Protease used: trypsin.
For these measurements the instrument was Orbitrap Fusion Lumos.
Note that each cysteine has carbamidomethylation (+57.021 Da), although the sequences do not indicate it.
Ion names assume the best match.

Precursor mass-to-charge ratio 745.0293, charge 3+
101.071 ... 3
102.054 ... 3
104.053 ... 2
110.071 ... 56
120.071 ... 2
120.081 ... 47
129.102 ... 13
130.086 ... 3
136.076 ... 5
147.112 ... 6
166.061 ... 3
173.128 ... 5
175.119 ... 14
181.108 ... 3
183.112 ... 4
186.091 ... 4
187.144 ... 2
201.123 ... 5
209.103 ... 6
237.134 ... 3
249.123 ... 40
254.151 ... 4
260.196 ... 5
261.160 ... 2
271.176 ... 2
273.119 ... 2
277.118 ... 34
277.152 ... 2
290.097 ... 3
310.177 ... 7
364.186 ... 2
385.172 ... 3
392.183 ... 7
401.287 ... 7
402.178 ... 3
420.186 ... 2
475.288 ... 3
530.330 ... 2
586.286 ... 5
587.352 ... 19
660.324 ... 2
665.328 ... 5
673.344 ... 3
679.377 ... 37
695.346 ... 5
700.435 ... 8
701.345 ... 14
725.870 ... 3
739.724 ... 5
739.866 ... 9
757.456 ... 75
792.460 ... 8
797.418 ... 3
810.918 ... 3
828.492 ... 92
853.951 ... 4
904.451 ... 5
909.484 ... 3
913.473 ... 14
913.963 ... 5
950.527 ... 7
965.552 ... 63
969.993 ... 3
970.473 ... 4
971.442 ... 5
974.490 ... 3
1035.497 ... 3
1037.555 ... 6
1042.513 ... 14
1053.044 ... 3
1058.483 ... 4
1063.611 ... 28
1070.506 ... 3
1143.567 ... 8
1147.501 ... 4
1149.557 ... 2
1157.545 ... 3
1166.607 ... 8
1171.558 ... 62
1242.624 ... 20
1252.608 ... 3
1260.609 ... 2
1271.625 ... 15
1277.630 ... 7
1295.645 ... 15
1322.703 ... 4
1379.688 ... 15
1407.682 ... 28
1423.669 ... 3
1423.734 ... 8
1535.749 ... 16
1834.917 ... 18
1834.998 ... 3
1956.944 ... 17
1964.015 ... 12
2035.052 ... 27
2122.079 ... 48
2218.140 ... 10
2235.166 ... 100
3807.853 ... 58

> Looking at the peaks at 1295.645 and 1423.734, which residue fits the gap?
Peak-to-peak difference 128.089; matches lysine (K), residue mass 128.095.

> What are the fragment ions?
y1 = 147.11; y2 = 260.20; y4 = 475.29; y6 = 679.38; y7 = 792.46; y9 = 950.53; y10 = 1037.56; y11 = 1166.61; y12 = 1295.65; y13 = 1423.73; y17 2+ = 913.47; y18 = 1956.94; b2 = 277.12; y1-H2O = 129.10; y1-NH3 = 130.09; y12-H2O = 1277.63; y17-H2O 2+ = 904.45; y18-NH3 2+ = 970.47; a2 = 249.12; int GSQ = 273.12; int SDS = 290.10; int FGSQ = 420.19; Q immonium = 101.07; E immonium = 102.05; M immonium = 104.05; F immonium = 120.08

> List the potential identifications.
{"FEMSDSLKEESGTIFGSQIK": "99%"}

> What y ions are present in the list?
y1, y2, y4, y6, y7, y9, y10, y11, y12, y13, y17 and y18.

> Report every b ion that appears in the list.
b2.

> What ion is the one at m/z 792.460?
What appears at m/z 792.460 is y7, namely the last 7 residues (IFGSQIK), charge 1+.

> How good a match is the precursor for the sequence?
Referenced to the computed m/z of 745.0279, the error is +1.8 ppm.